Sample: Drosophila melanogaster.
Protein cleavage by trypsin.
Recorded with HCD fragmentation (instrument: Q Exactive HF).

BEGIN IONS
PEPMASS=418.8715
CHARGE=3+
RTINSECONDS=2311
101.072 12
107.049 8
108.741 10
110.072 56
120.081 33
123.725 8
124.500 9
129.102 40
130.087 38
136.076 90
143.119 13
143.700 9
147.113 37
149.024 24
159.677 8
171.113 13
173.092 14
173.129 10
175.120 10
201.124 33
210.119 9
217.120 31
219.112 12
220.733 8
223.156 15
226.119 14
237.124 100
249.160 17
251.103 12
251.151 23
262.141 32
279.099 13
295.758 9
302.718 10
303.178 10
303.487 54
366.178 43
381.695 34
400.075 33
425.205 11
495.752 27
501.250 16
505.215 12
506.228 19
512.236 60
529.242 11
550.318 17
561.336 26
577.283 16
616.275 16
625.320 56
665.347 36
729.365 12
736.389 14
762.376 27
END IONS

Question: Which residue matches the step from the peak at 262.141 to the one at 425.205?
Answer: Subtraction gives 163.064, which matches the residue mass of tyrosine (Y) (163.063).

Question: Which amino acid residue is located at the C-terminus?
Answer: K, that is, lysine.

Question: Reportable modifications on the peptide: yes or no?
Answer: None to report.

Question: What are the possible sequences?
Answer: TYDLHISYDK
Est. probability: 99%

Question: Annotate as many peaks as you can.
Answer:
237.124  a2
136.076  immonium Y
512.236  y4
110.072  immonium H
625.320  y5
366.178  internal DLH
129.102  y1-H2O
130.087  y1-NH3
147.113  y1
381.695  y6++
201.124  internal IS
262.141  y2
495.752  y8++
762.376  y6
251.151  internal LH
577.283  y9++
501.250  internal HISY
223.156  internal LH-CO
279.099  internal YD
251.103  internal SY
529.242  internal YDLH
425.205  y3
173.129  internal IS-CO

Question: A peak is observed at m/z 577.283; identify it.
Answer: At m/z 577.283: y9++, corresponding to the last 9 residues (YDLHISYDK), charge 2+.

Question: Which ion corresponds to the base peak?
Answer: m/z 237.124, ion a2, the first 2 residues (TY), charge 1+, minus CO.